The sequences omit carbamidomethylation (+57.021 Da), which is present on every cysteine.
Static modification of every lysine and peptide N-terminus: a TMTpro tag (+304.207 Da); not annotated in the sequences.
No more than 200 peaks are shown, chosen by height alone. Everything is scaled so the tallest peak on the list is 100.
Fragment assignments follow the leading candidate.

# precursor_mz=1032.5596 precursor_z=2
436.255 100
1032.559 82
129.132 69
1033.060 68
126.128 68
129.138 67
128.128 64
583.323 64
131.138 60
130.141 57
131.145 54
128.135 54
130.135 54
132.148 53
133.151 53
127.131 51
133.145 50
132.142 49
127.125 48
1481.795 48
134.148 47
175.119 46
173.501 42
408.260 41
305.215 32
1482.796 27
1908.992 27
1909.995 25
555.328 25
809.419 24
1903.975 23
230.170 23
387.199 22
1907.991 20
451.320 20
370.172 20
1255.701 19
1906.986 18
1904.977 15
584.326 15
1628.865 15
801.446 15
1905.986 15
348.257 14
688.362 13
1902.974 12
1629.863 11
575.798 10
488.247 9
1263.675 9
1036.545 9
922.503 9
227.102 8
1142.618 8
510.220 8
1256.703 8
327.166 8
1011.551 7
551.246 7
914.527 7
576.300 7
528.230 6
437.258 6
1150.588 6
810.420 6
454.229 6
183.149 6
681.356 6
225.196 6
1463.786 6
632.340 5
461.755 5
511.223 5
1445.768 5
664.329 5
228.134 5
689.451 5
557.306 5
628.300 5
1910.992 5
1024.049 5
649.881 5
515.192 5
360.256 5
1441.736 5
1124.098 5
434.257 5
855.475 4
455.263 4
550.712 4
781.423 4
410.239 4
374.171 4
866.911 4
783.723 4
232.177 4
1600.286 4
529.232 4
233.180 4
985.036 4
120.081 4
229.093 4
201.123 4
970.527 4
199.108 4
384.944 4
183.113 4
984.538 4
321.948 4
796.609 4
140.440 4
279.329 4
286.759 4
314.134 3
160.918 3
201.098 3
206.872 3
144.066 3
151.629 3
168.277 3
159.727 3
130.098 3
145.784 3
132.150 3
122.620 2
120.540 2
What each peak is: [(175.119, "y_1 +R"), (387.199, "y_3 +PD"), (488.247, "y_4 +T"), (688.362, "y_6 +SI"), (801.446, "y_7 +L"), (914.527, "y_8 +L"), (1142.618, "y_10 +NN"), (1255.701, "y_11 +L"), (1481.795, "y_13 +PE"), (1628.865, "y_14 +F"), (436.255, "b_1 +M"), (583.323, "b_2 +F"), (809.419, "b_4 +PE"), (922.503, "b_5 +L"), (1036.545, "b_6 +N"), (1150.588, "b_7 +N"), (1263.675, "b_8 +L"), (1463.786, "b_10 +LS"), (370.172, "y_3-NH3"), (1011.551, "y_9-NH3"), (1445.768, "b_10-H2O"), (408.260, "a_1"), (555.328, "a_2"), (781.423, "a_4"), (1024.049, "precursor-NH3²⁺"), (1032.559, "precursor²⁺"), (183.113, "LS-H2O internal"), (199.108, "TP internal"), (201.098, "NN-CO internal"), (201.123, "LS internal"), (227.102, "PE internal"), (228.134, "LN internal"), (229.093, "NN internal"), (314.134, "TPD internal"), (374.171, "FPE internal"), (454.229, "PELN internal"), (455.263, "LNNL internal"), (681.356, "PELNNL internal"), (120.081, "imm F"), (305.215, "tag ion"), (126.128, "tag reporter"), (127.125, "tag reporter"), (127.131, "tag reporter"), (128.128, "tag reporter"), (128.135, "tag reporter"), (129.132, "tag reporter"), (129.138, "tag reporter"), (130.135, "tag reporter"), (130.141, "tag reporter"), (131.138, "tag reporter"), (131.145, "tag reporter"), (132.142, "tag reporter"), (132.148, "tag reporter"), (132.150, "tag reporter"), (133.145, "tag reporter"), (133.151, "tag reporter"), (134.148, "tag reporter"), (437.258, "b_1 13C"), (584.326, "b_2 13C"), (810.420, "b_4 13C"), (1033.060, "precursor²⁺ 13C"), (1256.703, "y_11 13C"), (1482.796, "y_13 13C"), (1629.863, "y_14 13C")]
Possible identities:
* MFPELNNLLSITPDR, secure
Precursor mass error: +0.0 ppm; Backbone bonds with an ion: 12 of 14; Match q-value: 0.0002; From protein: Elongator complex protein 6 (Elp6, B2RYG8); Residues: 1-15; Protein's organism: Rattus norvegicus; Observed mass: 2063.105 Da; Order taken from the database: P3-E4, P13-D14

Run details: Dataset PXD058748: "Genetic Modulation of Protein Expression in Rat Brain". Sample origin: Rattus norvegicus. Sample details: material: whole brain. The protease here was trypsin. Instrument: Orbitrap Fusion, HCD.